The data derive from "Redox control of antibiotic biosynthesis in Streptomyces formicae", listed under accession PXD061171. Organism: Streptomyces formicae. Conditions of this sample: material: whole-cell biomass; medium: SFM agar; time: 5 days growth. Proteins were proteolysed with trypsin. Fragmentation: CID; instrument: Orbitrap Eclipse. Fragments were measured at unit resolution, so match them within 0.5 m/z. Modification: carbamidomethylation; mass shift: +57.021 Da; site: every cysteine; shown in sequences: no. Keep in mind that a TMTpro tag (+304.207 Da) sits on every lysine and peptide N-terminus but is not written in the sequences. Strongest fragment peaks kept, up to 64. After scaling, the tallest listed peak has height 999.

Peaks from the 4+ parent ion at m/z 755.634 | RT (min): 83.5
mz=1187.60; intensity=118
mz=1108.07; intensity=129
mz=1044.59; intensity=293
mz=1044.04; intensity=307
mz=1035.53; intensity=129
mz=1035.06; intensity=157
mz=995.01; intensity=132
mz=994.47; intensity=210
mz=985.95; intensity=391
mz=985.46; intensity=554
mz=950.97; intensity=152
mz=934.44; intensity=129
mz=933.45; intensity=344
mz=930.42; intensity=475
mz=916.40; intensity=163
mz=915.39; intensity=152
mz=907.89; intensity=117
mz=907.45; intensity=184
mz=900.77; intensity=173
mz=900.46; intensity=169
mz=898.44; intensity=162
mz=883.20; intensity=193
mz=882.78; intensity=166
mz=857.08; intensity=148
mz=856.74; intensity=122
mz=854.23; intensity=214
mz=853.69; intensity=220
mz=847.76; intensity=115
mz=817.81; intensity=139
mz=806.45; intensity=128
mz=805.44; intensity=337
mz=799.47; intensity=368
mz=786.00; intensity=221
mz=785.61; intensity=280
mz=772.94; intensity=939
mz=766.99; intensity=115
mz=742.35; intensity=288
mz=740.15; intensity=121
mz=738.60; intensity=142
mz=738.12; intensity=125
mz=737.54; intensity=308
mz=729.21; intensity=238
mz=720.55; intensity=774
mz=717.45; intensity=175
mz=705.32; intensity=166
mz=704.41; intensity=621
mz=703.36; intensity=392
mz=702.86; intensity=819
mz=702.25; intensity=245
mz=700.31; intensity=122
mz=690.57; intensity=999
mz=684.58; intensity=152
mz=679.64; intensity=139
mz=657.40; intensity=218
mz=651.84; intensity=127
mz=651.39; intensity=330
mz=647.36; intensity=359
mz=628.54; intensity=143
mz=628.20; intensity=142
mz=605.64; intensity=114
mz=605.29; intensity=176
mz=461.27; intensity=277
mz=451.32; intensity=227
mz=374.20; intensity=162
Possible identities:
- VDNTTWLHQVVDTSSVQTGWSAAGR, confident, 99%
Formula: C125[13C]7H204N36[15N]2O43 | Calculated mass: 3018.5120 Da | Intensity explained: 28% | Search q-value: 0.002 | Protein match: Ig-like domain repeat protein (KY5_5117, A0A291QFC0) | Position in protein: 183-207 | Precursor neutral mass: 3018.507 Da | Stretches of unproven order: V1-V11, A22-R25
Ions assigned: 374.20 y4, 461.27 y5, 605.29 a3, 647.36 y6, 704.41 y7, 705.32 y7 isotope, 717.45 b4-NH3, 799.47 b11++, 805.44 y8, 806.45 y8 isotope, 857.08 b12++, 907.45 b13++, 933.45 y9, 934.44 y9 isotope, 950.97 b14++, 994.47 b15++, 1035.06 b16-H2O++, 1044.04 b16++, 1108.07 b17++, 1187.60 b19++